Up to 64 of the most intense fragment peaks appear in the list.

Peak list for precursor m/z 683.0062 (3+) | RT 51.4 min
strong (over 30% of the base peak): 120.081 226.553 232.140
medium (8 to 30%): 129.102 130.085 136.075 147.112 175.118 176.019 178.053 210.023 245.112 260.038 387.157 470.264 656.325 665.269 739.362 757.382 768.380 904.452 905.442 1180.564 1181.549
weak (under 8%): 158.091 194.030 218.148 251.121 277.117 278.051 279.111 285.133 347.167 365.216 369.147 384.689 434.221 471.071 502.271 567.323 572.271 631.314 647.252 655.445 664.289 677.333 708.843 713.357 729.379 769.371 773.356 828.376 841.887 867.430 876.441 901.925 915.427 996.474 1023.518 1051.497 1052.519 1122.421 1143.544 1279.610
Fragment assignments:
120.081: b2-NH3^2
129.102: y1-H2O
130.085: y1-NH3
147.112: y1
218.148: y2
365.216: y3
384.689: y6^2
434.221: y7^2
470.264: b4
502.271: y4
572.271: y9^2
631.314: y5
656.325: b6
677.333: precursor-NH3^3
708.843: b12^2
729.379: a7
739.362: b7-H2O
757.382: b7
768.380: y6
773.356: b13^2
841.887: b14^2
867.430: y7
904.452: b8
915.427: b15^2
996.474: y8
1023.518: a9
1051.497: b9
1143.544: y9
1180.564: b10
1279.610: b11
Hits:
1. RVVDEGTFFEVHEHFAK 99%
Theoretical neutral mass: 2045.9959 Da
Matched intensity: 45%
Cleavages seen: 12 of 16
From protein: Acetyl-CoA carboxylase, carboxyltransferase component (Subunits alpha and beta) (Ferpe_1626, H9UDU2)
Protein positions: 289-305
Measured neutral mass: 2045.997 Da
Residues whose order the peaks leave open: R1-D4, E5-G6

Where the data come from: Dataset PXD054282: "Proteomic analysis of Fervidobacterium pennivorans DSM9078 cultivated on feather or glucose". Sampled organism(s): Fervidobacterium pennivorans DSM 9078. Digestion of the proteins employed trypsin. These spectra were measured on Orbitrap Exploris 480.